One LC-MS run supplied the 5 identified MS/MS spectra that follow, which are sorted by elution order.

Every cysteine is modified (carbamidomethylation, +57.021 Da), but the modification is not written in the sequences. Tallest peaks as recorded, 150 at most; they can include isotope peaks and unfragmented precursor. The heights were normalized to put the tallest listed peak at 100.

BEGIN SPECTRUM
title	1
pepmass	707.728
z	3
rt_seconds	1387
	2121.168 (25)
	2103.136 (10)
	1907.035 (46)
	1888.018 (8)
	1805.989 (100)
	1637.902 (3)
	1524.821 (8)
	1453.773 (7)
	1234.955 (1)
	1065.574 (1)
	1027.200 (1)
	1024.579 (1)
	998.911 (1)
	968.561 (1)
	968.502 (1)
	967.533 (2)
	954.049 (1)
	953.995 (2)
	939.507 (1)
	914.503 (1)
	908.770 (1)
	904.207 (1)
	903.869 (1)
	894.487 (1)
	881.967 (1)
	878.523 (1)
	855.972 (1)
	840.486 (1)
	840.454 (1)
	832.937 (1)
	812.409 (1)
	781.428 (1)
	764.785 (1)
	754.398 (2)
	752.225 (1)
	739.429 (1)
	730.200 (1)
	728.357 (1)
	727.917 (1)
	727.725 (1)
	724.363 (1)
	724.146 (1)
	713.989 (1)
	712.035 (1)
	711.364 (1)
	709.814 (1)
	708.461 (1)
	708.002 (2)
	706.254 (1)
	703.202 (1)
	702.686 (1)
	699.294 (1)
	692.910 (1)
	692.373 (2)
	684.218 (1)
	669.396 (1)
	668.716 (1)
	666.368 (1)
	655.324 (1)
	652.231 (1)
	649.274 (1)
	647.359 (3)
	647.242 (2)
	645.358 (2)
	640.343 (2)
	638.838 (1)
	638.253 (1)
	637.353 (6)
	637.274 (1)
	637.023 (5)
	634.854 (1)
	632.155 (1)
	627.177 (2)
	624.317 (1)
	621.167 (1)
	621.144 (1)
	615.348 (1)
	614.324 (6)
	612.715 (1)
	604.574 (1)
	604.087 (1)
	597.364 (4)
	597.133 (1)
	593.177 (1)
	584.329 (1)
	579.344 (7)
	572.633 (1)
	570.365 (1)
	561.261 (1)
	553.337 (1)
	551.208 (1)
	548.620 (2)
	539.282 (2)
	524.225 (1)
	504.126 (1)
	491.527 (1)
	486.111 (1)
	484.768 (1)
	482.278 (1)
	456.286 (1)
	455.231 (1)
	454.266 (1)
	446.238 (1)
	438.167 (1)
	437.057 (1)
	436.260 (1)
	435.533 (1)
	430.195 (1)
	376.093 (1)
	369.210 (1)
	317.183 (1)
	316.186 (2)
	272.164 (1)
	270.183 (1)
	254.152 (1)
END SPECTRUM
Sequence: TLTPAIAADTAKPAGKPAAEAR
ID confidence: 90%
Formula: C92H157N27O30
Share of listed intensity explained: 65%
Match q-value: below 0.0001
Protein match: Serine protease, peptidase family S9A (CCNA_03802, A0A0H3CD87)
Annotation:
ion	m/z
y19	1805.989
y20	1907.035
p	2121.168
y16	1524.821
b6-H2O	579.344
y15	1453.773
y6	614.324
b6	597.364
y17	1637.902
y10	967.533
int(PAIAAD)	539.282
y16-NH3 2+	754.398
b3	316.186
y19-H2O 2+	894.487
y8-H2O	781.428
b8	739.429
y4	446.238

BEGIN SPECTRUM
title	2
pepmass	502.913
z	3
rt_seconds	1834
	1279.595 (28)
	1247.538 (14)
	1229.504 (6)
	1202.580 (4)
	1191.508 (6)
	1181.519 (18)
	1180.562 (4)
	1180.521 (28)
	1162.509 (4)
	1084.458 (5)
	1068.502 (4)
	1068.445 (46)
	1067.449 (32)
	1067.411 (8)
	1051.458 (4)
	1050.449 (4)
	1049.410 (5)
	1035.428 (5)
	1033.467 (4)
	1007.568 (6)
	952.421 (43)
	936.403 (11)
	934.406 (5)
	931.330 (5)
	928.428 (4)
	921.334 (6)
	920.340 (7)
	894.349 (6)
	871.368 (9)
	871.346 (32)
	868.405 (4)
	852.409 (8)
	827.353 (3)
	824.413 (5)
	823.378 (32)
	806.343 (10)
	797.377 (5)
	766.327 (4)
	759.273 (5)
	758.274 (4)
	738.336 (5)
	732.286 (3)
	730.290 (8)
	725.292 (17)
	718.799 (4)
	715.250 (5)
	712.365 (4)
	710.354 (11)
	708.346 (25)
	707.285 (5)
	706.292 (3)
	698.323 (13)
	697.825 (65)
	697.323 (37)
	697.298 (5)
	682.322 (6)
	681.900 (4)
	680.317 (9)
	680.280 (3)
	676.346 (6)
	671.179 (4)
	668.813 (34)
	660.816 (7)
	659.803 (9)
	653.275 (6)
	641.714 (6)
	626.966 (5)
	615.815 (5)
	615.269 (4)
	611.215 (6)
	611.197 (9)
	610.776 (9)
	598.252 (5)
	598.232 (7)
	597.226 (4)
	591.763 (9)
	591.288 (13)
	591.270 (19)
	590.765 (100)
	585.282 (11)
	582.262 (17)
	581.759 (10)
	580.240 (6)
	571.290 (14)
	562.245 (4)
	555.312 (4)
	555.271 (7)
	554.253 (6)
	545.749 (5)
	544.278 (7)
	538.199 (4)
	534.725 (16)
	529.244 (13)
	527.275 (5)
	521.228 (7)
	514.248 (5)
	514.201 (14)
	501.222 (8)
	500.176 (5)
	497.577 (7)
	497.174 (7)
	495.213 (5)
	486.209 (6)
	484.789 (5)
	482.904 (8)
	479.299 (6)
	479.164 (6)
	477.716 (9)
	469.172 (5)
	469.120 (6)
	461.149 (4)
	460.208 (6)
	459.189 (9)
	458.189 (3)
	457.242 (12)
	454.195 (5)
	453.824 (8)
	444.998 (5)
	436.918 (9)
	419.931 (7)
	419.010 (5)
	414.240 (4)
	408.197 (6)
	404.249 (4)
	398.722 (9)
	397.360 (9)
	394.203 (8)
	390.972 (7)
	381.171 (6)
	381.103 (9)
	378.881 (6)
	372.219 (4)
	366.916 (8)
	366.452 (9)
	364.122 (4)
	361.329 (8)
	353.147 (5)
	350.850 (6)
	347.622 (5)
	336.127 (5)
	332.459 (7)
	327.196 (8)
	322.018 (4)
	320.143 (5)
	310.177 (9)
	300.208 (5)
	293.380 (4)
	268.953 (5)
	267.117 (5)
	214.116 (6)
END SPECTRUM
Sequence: LGGVLDEDHNFYK
ID confidence: 99%
Formula: C68H99N17O22
Share of listed intensity explained: 36%
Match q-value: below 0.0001
Protein match: Chemotaxis motA protein (motA, A0A0H3C5K4)
Annotation:
ion	m/z
y9 2+	590.765
y7	952.421
y12 2+	697.323
y11 2+	668.813
y6	823.378
y8	1067.449
y9	1180.521
y10	1279.595
y5	708.346
y9 2+ isotope	591.270
y9 isotope	1181.519
y9-NH3 2+	582.262
y4	571.290
y3	457.242
y9-H2O 2+	581.759
y6-NH3	806.343
y2	310.177
y11-H2O 2+	659.803
b4	327.196
y4-NH3	554.253
y7-H2O	934.406
int(HNFY)	562.245
y9-H2O	1162.509
b6	555.312
b10-NH3	1033.467

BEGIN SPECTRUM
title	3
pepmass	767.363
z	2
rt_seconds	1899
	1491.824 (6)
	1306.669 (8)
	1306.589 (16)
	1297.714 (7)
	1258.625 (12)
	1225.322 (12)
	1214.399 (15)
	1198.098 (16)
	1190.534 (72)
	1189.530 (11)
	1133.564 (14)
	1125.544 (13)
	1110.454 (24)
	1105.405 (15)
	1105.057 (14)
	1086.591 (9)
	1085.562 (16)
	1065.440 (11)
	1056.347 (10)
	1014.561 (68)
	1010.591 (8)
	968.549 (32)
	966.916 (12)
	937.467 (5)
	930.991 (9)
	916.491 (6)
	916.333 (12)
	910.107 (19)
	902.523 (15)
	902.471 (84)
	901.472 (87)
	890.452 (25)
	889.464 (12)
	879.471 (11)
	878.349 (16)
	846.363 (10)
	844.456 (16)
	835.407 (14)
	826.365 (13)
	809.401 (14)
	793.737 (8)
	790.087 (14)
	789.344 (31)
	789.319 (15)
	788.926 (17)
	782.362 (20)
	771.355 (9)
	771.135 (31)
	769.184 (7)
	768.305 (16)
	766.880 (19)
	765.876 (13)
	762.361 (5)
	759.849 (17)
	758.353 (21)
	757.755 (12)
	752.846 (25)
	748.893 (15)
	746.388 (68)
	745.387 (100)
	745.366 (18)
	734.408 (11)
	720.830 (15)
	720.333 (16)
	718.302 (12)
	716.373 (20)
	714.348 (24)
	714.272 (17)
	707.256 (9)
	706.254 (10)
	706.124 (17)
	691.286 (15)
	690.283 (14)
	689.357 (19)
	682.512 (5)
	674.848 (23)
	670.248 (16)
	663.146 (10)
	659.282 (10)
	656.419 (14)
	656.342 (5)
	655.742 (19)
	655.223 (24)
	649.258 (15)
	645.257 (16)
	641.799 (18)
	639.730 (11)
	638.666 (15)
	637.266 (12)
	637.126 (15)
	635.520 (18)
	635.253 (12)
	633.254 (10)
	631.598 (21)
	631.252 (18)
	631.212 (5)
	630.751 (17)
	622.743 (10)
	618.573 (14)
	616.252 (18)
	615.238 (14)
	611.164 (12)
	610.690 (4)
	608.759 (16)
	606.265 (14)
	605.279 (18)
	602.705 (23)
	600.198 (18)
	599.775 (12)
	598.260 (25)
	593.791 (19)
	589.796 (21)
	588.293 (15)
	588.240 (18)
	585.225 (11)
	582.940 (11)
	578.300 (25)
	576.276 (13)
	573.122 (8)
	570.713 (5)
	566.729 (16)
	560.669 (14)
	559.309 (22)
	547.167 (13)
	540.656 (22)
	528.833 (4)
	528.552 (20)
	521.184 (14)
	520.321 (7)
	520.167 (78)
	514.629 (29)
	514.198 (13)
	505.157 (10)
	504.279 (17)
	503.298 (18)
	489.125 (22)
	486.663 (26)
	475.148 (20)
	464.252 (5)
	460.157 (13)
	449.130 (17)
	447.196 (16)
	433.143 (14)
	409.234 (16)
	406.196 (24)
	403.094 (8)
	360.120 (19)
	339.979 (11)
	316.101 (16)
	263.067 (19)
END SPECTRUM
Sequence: DAM[Oxidation]DALGVGEGEVVR
ID confidence: 90%
Formula: C62H104N18O25S
Share of listed intensity explained: 24%
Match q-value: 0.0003
Protein match: Arginine N-succinyltransferase, beta chain (CCNA_01678, A0A0H3CA03)
Annotation:
ion	m/z
y7	745.387
y9	901.472
y9 isotope	902.471
b5	520.167
y7 isotope	746.388
y10	1014.561
b8	789.344
p-H2O 2+	758.353
b4	449.130
y8	844.456
b3-H2O	316.101
b6-H2O	615.238
b7	690.283
b6	633.254
b9	846.363

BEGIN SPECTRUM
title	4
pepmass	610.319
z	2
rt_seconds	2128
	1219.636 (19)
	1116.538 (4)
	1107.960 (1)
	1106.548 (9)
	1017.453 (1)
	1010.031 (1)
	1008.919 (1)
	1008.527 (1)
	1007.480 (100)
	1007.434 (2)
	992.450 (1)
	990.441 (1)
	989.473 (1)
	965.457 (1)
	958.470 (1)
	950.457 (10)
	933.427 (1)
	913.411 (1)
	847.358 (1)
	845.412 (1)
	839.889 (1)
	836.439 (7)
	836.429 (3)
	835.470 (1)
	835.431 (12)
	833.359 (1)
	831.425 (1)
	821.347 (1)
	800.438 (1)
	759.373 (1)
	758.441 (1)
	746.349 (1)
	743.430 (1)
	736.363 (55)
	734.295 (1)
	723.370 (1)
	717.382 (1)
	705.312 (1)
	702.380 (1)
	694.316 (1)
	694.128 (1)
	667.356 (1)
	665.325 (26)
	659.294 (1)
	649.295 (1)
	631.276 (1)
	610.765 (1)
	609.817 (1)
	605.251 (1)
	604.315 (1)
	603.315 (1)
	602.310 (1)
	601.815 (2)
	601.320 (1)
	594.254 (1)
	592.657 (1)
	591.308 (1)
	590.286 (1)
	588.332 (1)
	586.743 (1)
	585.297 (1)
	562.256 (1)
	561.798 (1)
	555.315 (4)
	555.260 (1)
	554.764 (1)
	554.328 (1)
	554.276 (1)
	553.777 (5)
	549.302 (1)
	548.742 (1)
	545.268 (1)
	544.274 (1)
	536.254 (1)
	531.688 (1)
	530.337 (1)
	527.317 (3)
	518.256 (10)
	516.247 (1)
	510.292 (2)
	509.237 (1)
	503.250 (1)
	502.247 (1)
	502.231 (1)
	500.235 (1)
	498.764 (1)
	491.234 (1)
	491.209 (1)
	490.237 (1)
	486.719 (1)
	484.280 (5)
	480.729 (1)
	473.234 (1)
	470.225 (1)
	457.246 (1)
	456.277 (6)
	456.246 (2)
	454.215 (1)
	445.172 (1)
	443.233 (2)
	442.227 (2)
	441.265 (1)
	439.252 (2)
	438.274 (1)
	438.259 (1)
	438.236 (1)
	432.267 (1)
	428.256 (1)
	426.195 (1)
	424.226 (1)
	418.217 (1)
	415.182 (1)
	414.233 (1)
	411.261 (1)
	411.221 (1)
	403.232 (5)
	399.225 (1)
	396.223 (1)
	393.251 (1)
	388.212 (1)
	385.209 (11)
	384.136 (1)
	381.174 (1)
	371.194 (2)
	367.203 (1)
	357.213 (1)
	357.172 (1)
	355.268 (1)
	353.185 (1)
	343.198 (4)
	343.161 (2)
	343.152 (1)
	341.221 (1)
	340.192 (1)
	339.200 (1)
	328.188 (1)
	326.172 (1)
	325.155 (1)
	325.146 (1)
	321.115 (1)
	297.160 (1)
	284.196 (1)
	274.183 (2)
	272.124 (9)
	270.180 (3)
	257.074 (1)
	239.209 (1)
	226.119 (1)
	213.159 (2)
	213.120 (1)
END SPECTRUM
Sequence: LVGDVAFDEVR
ID confidence: 99%
Formula: C54H86N14O18
Share of listed intensity explained: 78%
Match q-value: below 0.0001
Protein match: Bifunctional protein FolD (folD, B8H4A3)
Annotation:
ion	m/z
y9	1007.480
y6	736.363
y5	665.325
p	1219.636
y7	835.431
b4	385.209
y8	950.457
y4	518.256
y10	1106.548
int(VGD)	272.124
y7 isotope	836.439
y3	403.232
y10 2+	553.777
b5	484.280
b6	555.315
b3	270.180
a6	527.317
y7 isotope	836.429
b2	213.159
int(VGDV)	371.194
int(GDVA)	343.161
a4	357.213
y9-H2O	989.473
b7	702.380
y8-NH3	933.427
y10-NH3 2+	545.268
y7 2+	418.217
y10 2+ isotope	554.276

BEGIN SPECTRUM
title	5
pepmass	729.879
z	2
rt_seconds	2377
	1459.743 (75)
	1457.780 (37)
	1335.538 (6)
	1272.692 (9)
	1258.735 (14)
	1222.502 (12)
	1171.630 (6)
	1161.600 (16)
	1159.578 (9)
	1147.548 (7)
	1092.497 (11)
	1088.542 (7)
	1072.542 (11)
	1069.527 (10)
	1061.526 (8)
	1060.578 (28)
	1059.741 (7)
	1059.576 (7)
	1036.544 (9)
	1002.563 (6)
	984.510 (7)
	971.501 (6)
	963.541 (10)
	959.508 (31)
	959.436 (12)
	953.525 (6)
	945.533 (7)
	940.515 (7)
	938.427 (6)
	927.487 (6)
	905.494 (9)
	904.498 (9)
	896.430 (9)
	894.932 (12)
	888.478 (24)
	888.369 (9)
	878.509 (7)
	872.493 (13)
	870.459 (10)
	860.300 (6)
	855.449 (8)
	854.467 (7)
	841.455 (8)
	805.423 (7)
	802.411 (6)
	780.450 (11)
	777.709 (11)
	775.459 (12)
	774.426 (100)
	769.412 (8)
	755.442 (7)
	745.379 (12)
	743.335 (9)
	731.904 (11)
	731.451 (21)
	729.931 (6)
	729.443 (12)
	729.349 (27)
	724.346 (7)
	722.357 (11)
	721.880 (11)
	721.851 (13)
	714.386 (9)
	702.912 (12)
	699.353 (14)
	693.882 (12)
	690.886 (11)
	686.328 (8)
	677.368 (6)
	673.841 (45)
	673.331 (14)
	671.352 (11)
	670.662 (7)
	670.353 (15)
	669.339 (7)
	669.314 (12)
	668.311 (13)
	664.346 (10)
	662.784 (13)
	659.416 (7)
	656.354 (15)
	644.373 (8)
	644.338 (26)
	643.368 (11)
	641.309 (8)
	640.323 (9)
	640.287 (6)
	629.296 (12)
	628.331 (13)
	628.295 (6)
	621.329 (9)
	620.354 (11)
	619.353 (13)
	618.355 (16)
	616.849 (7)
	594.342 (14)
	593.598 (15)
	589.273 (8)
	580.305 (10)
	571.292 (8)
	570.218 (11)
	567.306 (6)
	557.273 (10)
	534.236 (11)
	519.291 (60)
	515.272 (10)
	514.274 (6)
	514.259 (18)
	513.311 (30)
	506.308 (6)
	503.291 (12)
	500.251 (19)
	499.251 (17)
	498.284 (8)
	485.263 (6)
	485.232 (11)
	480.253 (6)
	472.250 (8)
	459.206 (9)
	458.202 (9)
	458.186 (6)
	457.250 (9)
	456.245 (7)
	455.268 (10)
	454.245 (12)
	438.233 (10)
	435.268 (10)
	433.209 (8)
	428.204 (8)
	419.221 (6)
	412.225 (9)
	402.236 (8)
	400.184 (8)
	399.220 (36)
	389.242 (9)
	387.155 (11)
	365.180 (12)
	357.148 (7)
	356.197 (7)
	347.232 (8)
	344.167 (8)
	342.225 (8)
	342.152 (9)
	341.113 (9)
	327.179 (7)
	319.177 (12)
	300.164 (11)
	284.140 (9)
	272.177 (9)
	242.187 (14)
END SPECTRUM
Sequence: IWAEANPGGGALFR
ID confidence: 99%
Formula: C67H99N19O18
Share of listed intensity explained: 15%
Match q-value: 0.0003
Protein match: Sensor protein FixL (fixL, A0A0H3C7U2)
Annotation:
ion	m/z
y8	774.426
y10	959.508
y9	888.478
b4	500.251
y13 2+	673.331
b6-NH3	668.311
y12 2+	580.305
y3	435.268
a2	272.177
y12	1159.578
b9	896.430
b5	571.292
y11	1088.542
y7	677.368
y4	506.308
y10 2+	480.253
Likely interfering peptide: AVVEGGDVLVSLGSR, charge 2, m/z 729.41; its peaks: b5 456.245, y5 519.291, y6 618.355, b7 628.295, y9 945.533, y10 1002.563, y11 1059.576

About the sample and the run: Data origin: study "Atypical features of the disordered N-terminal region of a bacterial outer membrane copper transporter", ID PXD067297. Sample source (organism): Caulobacter vibrioides NA1000. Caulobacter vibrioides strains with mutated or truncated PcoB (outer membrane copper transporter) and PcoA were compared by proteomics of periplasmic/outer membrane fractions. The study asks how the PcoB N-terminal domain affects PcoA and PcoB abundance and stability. Enzyme: trypsin. Recorded on timsTOF Pro.